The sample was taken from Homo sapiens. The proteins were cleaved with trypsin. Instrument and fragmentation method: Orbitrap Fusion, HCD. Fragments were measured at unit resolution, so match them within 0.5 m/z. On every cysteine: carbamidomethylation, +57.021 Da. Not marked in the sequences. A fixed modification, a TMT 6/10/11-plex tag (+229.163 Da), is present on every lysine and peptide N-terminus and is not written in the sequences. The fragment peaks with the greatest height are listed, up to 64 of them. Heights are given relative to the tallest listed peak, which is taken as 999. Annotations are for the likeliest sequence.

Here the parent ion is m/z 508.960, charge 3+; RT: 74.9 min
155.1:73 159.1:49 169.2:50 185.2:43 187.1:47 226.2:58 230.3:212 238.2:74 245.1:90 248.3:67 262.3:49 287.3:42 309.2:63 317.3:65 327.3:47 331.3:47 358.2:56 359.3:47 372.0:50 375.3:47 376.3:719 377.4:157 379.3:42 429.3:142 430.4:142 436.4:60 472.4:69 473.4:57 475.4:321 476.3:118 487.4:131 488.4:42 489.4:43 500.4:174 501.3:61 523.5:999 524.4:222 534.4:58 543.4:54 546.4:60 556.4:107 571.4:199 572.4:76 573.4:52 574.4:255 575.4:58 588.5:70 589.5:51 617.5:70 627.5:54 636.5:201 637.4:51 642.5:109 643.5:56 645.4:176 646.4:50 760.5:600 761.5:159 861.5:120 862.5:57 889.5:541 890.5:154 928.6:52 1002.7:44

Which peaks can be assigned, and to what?
b1 at 317.3 | y1 at 376.3 | y1 M+1 at 377.4 | b2 at 430.4 | b3 at 487.4 | b3 M+1 at 488.4 | y2 at 523.5 | y2 M+1 at 524.4 | a4 at 546.4 | b4-H2O at 556.4 | b4 at 574.4 | b5-H2O at 627.5 | y3 at 636.5 | y3 M+1 at 637.4 | b5 at 645.4 | b5 M+1 at 646.4 | b6 at 760.5 | b6 M+1 at 761.5 | a7 at 861.5 | b7 at 889.5 | b7 M+1 at 890.5 | b8 at 1002.7

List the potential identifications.
SLGSADELFK
Confidence in the match: 0.99

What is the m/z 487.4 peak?
Identity of m/z 487.4: b3 - the first 3 residues (SLG), charge 1+.

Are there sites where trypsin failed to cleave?
No site was missed.

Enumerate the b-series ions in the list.
b1, b2, b3, b4, b5, b6, b7 and b8.